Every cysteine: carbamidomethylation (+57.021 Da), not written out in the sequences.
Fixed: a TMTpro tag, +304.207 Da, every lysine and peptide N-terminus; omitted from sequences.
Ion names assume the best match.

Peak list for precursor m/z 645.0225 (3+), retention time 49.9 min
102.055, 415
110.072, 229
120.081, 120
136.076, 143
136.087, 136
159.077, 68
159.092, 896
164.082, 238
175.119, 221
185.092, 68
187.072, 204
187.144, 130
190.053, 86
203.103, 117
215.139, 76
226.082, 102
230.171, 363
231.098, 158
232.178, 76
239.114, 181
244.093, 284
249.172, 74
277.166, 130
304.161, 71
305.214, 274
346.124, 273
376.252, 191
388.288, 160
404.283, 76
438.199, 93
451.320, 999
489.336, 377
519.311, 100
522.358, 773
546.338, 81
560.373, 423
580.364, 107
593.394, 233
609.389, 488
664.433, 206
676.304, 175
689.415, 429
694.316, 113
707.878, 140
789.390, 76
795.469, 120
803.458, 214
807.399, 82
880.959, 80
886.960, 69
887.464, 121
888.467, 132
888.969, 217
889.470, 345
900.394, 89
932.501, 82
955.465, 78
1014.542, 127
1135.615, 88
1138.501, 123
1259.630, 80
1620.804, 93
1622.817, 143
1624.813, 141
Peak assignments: 451.320 y1+ +K, 580.364 y2+ +E, 707.878 y9++, 404.283 b1+ +V, 519.311 b2+ +N[Deamidated], 955.465 b6+, 102.055 imm E, 136.076 imm Y, 305.214 cleaved tag
Candidate peptides:
1. VN[Deamidated]GYSEIEREK (tentative)
Neutral mass: 1932.046 Da

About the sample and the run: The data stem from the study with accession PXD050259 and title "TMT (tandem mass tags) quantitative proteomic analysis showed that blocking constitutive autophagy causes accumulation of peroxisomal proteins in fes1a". Sample from Arabidopsis thaliana. Experimental condition: material: seedlings; medium: MS solid medium. enzyme=trypsin. Mass spectrometer: Q Exactive HF. Fragmentation method: HCD.